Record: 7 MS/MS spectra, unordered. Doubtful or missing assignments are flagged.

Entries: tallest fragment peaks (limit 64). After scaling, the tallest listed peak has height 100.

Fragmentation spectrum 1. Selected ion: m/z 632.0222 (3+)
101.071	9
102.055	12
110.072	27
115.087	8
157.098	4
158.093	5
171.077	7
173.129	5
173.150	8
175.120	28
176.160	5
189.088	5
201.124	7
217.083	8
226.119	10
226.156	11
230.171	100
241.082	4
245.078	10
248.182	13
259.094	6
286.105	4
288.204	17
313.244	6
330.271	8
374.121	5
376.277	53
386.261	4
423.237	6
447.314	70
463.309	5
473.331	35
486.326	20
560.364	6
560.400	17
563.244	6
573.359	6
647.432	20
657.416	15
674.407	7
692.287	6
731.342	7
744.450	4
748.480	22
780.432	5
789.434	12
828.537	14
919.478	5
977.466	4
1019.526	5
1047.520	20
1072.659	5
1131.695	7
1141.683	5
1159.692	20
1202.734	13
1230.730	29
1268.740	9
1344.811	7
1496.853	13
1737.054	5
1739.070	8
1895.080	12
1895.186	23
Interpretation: K[TMT6plex]QSTDEEVTSLAK[TMT6plex] (near certain)
Assignments: {"imm(Q)": 101.071, "imm(E)": 102.055, "intact tag": 230.171, "a1": 330.271, "int(DEE)": 374.121, "y1": 376.277, "y2": 447.314, "b2": 486.326, "y3": 560.400, "b3": 573.359, "y4": 647.432, "b4": 674.407, "y5": 748.480, "b5": 789.434, "a7": 1019.526, "b7": 1047.520}

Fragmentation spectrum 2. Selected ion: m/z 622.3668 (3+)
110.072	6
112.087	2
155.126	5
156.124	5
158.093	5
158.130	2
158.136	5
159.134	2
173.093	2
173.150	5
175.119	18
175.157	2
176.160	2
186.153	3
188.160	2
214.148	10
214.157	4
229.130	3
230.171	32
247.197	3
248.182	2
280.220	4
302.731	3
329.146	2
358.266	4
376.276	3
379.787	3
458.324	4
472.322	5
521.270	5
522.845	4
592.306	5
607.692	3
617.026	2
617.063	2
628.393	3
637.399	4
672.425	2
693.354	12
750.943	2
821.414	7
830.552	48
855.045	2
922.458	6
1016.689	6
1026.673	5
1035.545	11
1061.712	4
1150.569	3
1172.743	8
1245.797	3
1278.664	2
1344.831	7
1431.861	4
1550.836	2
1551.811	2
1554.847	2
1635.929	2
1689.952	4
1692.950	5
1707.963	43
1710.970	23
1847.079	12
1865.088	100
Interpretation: [TMT6plex]-KK[TMT6plex]DLTQTASSTAR (likely); or K[TMT6plex]K[TMT6plex]DLTQTASSTAR (long shot)
These differ only in where the modification sits.
Assignments (best match): {"imm(R-NH3)": 112.087, "y1-NH3": 158.093, "y1": 175.119, "y2-NH3": 229.130, "intact tag": 230.171, "b1": 358.266, "b4²⁺": 472.322, "y5": 521.270, "b5²⁺": 522.845, "y6": 592.306, "b7-H2O²⁺": 628.393, "b7²⁺": 637.399, "y7": 693.354, "b10-H2O²⁺": 750.943, "y8": 821.414, "b3": 830.552, "y9": 922.458, "b5-H2O": 1026.673, "y10": 1035.545, "y11": 1150.569, "b6": 1172.743, "b8": 1344.831, "b9": 1431.861, "precursor": 1865.088}

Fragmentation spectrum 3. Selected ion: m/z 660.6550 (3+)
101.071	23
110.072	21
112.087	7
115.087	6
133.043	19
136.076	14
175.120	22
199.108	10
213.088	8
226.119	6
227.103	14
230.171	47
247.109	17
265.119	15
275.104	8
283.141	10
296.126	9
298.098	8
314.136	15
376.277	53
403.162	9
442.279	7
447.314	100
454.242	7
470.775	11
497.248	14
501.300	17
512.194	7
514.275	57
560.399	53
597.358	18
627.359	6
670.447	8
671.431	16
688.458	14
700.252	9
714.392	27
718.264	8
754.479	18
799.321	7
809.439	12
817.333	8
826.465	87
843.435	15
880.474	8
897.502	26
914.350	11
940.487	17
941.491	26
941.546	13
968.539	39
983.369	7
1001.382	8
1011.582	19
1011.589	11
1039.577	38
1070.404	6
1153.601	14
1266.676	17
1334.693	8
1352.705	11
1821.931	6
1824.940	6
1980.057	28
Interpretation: EYQC[Carbamidomethyl]HVDSC[Carbamidomethyl]LQLAK[TMT6plex] (very likely)
Assignments: {"imm(Q)": 101.071, "imm(H)": 110.072, "imm(C(cam))": 133.043, "imm(Y)": 136.076, "intact tag": 230.171, "a2": 265.119, "b2-H2O": 275.104, "y1": 376.277, "b3-H2O": 403.162, "y2": 447.314, "int(C[Carbamidomethyl]HVD)": 512.194, "y3": 560.399, "y4-H2O": 670.447, "y4-NH3": 671.431, "y4": 688.458, "b5-H2O": 700.252, "b5": 718.264, "b6-H2O": 799.321, "b6": 817.333, "b7-H2O": 914.350, "b8-H2O": 1001.382}

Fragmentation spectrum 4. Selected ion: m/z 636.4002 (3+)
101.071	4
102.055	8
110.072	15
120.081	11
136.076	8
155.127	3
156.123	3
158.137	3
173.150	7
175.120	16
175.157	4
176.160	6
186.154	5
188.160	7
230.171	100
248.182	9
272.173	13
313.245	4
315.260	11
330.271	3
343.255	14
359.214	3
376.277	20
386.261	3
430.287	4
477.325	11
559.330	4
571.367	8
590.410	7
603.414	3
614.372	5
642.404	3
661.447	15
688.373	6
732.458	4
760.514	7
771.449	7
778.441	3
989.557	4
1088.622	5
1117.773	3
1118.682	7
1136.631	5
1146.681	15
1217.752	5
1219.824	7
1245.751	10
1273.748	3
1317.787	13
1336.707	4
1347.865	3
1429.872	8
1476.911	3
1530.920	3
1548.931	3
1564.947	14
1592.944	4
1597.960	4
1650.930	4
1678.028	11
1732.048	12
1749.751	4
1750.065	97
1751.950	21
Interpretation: [TMT6plex]-LSEETK[TMT6plex]VALTK[TMT6plex] via the M+1 peak (near certain)
Assignments: {"imm(E)": 102.055, "intact tag": 230.171, "a1": 315.260, "b1": 343.255, "y1": 376.277, "b2": 430.287, "y2": 477.325, "b3": 559.330, "y3": 590.410, "b7-H2O²⁺": 614.372, "y4": 661.447, "b4": 688.373, "y5": 760.514, "y6": 1117.773, "a6": 1118.682, "b6": 1146.681, "a7": 1217.752, "b7": 1245.751, "y8": 1347.865, "b9": 1429.872, "y9": 1476.911, "b10": 1530.920}

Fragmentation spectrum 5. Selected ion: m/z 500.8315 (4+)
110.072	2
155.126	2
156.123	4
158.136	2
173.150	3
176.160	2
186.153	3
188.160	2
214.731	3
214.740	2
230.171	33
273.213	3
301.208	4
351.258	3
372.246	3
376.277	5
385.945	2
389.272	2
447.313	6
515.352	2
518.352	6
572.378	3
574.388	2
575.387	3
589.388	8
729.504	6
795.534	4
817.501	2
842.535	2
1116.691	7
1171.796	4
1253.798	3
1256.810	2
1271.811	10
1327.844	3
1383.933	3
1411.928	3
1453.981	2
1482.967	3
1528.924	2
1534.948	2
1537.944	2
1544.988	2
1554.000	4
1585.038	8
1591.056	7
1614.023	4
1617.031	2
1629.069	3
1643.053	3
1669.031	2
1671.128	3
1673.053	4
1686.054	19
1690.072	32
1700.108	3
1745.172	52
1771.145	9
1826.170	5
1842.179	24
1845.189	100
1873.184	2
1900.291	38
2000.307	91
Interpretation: [TMT6plex]-AAK[TMT6plex]PK[TMT6plex]K[Succinyl]AAAK[TMT6plex] (toss-up)
Assignments: {"intact tag": 230.171, "a1": 273.213, "b1": 301.208, "b2": 372.246, "y1": 376.277, "y2": 447.313, "y3": 518.352, "y4": 589.388, "b3": 729.504, "y5": 817.501, "y7": 1271.811, "a6": 1383.933, "b6": 1411.928, "b7": 1482.967, "b8": 1554.000, "y8": 1629.069, "y9": 1700.108, "precursor": 2000.307}

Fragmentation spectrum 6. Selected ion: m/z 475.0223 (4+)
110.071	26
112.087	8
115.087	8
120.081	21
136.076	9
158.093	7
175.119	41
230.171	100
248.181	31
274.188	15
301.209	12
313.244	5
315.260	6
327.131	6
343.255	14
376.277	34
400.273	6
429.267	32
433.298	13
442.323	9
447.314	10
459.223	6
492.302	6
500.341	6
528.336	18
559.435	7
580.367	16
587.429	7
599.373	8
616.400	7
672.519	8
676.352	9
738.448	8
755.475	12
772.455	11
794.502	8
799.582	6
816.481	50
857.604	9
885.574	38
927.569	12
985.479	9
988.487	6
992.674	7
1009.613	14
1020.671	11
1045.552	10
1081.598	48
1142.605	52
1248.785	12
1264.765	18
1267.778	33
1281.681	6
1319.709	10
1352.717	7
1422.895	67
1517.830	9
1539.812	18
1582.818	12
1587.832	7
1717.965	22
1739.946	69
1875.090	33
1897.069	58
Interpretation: [TMT6plex]-AQVARPGGDTIFGK[TMT6plex], carrying a sodium ion in place of a proton (+21.982 Da) at an undetermined site (very likely)
Assignments: {"imm(R-NH3)": 112.087, "imm(F)": 120.081, "intact tag": 230.171, "b1": 301.209, "y1": 376.277, "b2": 429.267, "y2": 433.298, "a3": 500.341, "b3": 528.336, "y3": 580.367, "b4": 599.373, "b5-NH3": 738.448, "b5": 755.475, "y5": 794.502, "y8": 1045.552, "y9": 1142.605, "y10-NH3": 1281.681, "y11-NH3": 1352.717, "precursor": 1897.069}

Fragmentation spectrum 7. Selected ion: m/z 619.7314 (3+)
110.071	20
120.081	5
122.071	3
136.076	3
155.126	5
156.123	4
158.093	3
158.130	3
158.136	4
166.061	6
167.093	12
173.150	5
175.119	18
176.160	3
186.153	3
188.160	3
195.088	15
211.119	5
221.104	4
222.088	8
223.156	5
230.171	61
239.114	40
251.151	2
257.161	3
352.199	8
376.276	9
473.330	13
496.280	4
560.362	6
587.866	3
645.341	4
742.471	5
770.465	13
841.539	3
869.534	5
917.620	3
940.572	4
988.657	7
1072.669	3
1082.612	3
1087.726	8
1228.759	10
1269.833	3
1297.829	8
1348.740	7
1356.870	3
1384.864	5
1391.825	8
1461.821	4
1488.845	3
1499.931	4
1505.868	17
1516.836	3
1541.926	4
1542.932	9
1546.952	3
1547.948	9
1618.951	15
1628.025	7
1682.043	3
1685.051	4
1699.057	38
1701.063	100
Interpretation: VK[TMT6plex]SPEAVK[TMT6plex]SPK[TMT6plex] (likely)
Assignments: {"intact tag": 230.171, "y1": 376.276, "y2": 473.330, "y3": 560.362, "a5": 742.471, "b5": 770.465, "y4": 917.620, "b7": 940.572, "y6": 1087.726, "a8": 1269.833, "b8": 1297.829, "a9": 1356.870, "b9": 1384.864}

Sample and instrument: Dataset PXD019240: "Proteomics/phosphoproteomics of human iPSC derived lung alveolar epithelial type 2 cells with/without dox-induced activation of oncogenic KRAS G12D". The sample was sourced from Homo sapiens. Proteolytic enzyme: trypsin. The spectra were recorded on Q Exactive HF-X. Fragment m/z values are singly charged equivalents where a charge could be assigned, and as recorded otherwise.